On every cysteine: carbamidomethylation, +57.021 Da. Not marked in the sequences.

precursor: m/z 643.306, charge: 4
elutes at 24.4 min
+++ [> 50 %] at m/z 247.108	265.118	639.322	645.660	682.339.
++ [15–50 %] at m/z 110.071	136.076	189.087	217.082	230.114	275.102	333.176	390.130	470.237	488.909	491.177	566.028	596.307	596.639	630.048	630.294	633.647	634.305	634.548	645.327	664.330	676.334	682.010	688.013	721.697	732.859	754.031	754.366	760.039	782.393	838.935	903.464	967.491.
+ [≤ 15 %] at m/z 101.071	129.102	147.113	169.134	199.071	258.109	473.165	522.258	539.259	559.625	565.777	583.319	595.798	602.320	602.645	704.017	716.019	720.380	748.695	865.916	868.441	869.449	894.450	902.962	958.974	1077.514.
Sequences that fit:
1. EYDTQEQLVHHINNEHIHGEK (confident, 99%)
Formula: C110H164N34O38
Monoisotopic mass: 2569.1946 Da
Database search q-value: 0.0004
Residues the ladder does not order: E1-Y2, N13-E15, G19-E20
Assignments:
101.07 → imm Q
110.07 → imm H
129.10 → y1-H2O
136.08 → imm Y
147.11 → y1
189.09 → internal DT-CO
199.07 → internal DT-H2O
217.08 → internal DT
230.11 → internal TQ
258.11 → internal QE
265.12 → a2
275.10 → b2-H2O
333.18 → y3
390.13 → b3-H2O
470.24 → y4
488.91 → y12^3+
491.18 → b4-H2O
539.26 → y9^2+
559.63 → y14^3+
583.32 → y5
595.80 → y10^2+
645.33 → y16^3+
645.66 → y16^3+ isotope
664.33 → y11^2+
688.01 → y17^3+
720.38 → y6
721.70 → y18^3+
732.86 → y12^2+
760.04 → y19^3+
782.39 → y13^2+
838.94 → y14^2+
894.45 → y15-NH3^2+
902.96 → y15^2+
903.46 → y15^2+ isotope
958.97 → y16-NH3^2+
967.49 → y16^2+
1077.51 → y9

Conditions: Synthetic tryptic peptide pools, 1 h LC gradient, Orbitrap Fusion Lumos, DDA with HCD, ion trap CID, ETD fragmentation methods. Sample details: run type: standard; material: synthetic tryptic peptide pool. MS/MS fragmentation: HCD. Origin: chemical peptide synthesis.